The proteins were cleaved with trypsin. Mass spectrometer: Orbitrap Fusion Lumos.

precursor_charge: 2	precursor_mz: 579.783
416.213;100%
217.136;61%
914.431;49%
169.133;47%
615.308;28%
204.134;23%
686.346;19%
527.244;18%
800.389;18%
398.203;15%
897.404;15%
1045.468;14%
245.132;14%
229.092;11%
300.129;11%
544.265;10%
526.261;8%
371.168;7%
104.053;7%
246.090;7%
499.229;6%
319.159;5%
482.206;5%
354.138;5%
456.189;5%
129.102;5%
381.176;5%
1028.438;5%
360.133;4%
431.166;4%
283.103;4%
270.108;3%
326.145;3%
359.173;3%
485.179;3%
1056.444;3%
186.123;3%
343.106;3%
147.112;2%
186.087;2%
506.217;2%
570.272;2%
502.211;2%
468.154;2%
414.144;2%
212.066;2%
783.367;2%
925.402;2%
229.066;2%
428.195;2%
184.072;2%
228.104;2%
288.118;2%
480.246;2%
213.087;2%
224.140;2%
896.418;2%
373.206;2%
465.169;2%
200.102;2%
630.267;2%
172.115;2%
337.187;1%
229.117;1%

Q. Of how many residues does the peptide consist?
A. 11 amino acid residues.

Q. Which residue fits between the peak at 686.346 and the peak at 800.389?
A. The separation is 114.043, consistent with asparagine (N) at residue mass 114.043.

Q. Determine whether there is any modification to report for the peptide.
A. No reportable modification.

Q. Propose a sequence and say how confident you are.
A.
- IMNNAAQPDGK 0.99

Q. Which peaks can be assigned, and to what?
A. 416.213 -> y(4)+, 217.136 -> a(2)+, 914.431 -> y(9)+, 615.308 -> y(6)+, 204.134 -> y(2)+, 686.346 -> y(7)+, 527.244 -> y(5)-NH3+, 800.389 -> y(8)+, 398.203 -> y(4)-H2O+, 897.404 -> y(9)-NH3+, 1045.468 -> y(10)+, 245.132 -> b(2)+, 229.092 -> internal NN, 300.129 -> internal NNA, 526.261 -> y(5)-H2O+, 371.168 -> internal NNAA, 104.053 -> immonium M, 246.090 -> internal MN, 319.159 -> y(3)+, 456.189 -> b(4)-NH3+, 129.102 -> y(1)-H2O+, 1028.438 -> y(10)-NH3+, 360.133 -> internal MNN, 270.108 -> internal PDG, 359.173 -> b(3)+, 186.123 -> y(2)-H2O+, 147.112 -> y(1)+, 186.087 -> internal NA, 783.367 -> y(8)-NH3+, 213.087 -> internal PD, 896.418 -> y(9)-H2O+, 200.102 -> internal AQ

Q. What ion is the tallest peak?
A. m/z: 416.213 | Ion: y(4)+ | Description: the last 4 residues (PDGK), charge 1+

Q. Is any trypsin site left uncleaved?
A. No, none.